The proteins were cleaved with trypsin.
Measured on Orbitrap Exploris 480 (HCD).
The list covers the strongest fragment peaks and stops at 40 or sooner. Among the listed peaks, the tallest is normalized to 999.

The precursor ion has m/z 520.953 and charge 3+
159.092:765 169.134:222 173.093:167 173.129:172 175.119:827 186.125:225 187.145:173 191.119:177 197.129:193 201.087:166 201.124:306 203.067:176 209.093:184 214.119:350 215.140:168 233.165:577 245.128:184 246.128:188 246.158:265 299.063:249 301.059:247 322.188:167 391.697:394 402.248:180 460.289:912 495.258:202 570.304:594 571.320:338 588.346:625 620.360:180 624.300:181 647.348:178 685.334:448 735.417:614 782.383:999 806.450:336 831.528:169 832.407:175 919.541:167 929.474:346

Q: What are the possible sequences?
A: EAVNVELAFQTIAR
Reliability: near certain

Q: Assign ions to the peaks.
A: 173.093 (a2); 175.119 (y1); 201.087 (b2); 246.158 (y2); 460.289 (y4); 495.258 (b5-H2O); 571.320 (y5-NH3); 588.346 (y5); 624.300 (b6-H2O); 735.417 (y6); 806.450 (y7); 919.541 (y8)

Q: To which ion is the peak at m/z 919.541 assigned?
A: The signal at m/z 919.541 corresponds to y8, namely the last 8 residues (LAFQTIAR), charge 1+.

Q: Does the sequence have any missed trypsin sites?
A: No missed cleavages.